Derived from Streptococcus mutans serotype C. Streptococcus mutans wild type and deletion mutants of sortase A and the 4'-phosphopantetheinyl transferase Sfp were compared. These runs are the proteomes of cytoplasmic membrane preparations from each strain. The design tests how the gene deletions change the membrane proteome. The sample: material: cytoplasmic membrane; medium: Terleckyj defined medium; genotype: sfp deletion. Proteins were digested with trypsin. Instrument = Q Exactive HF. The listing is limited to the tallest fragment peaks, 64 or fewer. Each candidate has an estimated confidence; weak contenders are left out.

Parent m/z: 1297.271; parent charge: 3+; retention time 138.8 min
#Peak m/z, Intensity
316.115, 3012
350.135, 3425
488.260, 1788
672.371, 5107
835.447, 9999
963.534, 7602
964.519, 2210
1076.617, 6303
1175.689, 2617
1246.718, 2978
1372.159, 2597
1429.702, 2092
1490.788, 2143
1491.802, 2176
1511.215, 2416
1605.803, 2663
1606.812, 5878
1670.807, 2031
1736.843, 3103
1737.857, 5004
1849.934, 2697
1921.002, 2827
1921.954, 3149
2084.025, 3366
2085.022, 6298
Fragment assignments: 316.115 int DEA, 350.135 b3, 488.260 y4, 672.371 y6, 835.447 y7, 963.534 y8, 1076.617 y9, 1175.689 y10, 1246.718 y11, 1372.159 y25^2+, 1429.702 y26^2+, 1490.788 y13, 1491.802 y13 iso1, 1511.215 y27^2+, 1605.803 y14, 1670.807 y30^2+, 1736.843 y15, 1737.857 y15 iso1, 1849.934 y16, 1921.002 y17, 2084.025 y18, 2085.022 y18 iso1
Sequence: SFDEASTMYDSLN[+0.9840]SGSIYALMDDEAVLKYAIQQGR
Conf.: low
Other possibilities: SFDEASTMYDSLNSGSIYALMDDEAVLKYAIQQGR via the M+1 peak (very low)
Either deamidation, or the instrument picked a heavier isotope.
Precursor neutral mass: 3888.791 Da